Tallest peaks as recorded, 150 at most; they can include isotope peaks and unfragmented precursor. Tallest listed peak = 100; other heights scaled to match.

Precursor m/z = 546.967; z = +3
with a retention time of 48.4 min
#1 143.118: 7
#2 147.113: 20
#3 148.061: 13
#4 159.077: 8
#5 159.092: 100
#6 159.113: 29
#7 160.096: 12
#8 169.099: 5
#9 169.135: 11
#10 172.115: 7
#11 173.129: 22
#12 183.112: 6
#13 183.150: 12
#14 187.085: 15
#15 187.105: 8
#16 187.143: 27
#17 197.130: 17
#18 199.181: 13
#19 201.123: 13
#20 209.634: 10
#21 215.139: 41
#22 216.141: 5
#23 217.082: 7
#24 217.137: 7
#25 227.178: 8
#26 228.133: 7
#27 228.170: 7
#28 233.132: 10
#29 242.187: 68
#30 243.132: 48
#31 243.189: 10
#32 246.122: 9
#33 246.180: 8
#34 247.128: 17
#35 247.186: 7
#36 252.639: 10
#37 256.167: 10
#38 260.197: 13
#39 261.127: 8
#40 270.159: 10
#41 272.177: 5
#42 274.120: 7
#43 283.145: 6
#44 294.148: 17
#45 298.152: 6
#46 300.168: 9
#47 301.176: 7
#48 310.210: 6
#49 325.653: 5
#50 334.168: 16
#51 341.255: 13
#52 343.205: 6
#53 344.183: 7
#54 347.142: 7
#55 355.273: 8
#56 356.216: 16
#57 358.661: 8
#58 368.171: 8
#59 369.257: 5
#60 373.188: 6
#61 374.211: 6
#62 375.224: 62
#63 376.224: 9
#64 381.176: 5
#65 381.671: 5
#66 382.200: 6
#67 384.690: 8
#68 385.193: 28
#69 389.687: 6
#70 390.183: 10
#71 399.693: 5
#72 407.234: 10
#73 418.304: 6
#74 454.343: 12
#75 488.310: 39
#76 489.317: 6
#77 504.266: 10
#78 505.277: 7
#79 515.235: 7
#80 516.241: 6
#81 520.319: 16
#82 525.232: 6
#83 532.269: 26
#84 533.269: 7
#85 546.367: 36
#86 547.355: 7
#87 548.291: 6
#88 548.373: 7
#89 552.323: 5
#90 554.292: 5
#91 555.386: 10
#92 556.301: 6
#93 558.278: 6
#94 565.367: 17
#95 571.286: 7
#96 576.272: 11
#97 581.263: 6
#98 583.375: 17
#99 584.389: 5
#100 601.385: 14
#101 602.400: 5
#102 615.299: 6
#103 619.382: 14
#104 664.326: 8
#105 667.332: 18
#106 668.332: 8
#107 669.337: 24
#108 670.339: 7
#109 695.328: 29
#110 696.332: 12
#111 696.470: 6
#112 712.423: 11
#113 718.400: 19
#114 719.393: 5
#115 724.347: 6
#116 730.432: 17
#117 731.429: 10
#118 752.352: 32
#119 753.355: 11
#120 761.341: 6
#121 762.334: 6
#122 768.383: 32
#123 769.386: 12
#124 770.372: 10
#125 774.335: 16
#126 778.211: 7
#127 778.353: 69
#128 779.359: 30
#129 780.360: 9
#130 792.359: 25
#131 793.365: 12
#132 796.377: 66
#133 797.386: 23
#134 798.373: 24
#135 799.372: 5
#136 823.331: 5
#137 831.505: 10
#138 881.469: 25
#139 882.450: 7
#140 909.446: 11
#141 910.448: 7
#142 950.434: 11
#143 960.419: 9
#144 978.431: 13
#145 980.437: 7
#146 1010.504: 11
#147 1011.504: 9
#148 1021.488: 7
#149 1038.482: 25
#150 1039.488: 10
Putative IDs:
1. NNRFYTIEILKVE (prob. 0.99)
Theoretical neutral mass: 1637.8777 Da
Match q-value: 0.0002
Protein match: Prolactin-inducible protein (PIP, P12273)
Precursor neutral mass: 1637.879 Da
Order taken from the database: N1-R3
Peak assignments: 778.353 -> b6-18, 796.377 -> b6, 375.224 -> y3, 488.310 -> y4, 768.383 -> a6, 779.359 -> b6-18 iso1, 695.328 -> b5, 385.193 -> b3, 532.269 -> b4, 1038.482 -> b8, 797.386 -> b6 iso1, 667.332 -> a5, 730.432 -> y6, 583.375 -> y5-18, 247.128 -> y2, 356.216 -> IEI internal, 601.385 -> y5, 148.061 -> y1, 341.255 -> LKV internal, 696.332 -> b5 iso1, 769.386 -> a6 iso1, 1010.504 -> a8, 712.423 -> y6-18, 909.446 -> b7, 390.183 -> b6-17^2+, 731.429 -> y6 iso1, 504.266 -> a4, 1039.488 -> b8 iso1, 1011.504 -> a8 iso1, 376.224 -> y3 iso1, 780.360 -> b6-18 iso2, 668.332 -> a5 iso1, 355.273 -> ILK internal, 368.171 -> b3-17, 533.269 -> b4 iso1, 515.235 -> b4-17, 910.448 -> b7 iso1, 344.183 -> TIE internal, 1021.488 -> b8-17, 489.317 -> y4 iso1, 389.687 -> b6-18^2+

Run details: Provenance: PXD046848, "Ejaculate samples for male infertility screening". Sample from Homo sapiens. Experimental condition: material: seminal plasma; clinical group: healthy normozoospermic fertile. Protease used: trypsin. Spectrometer: Q Exactive HF.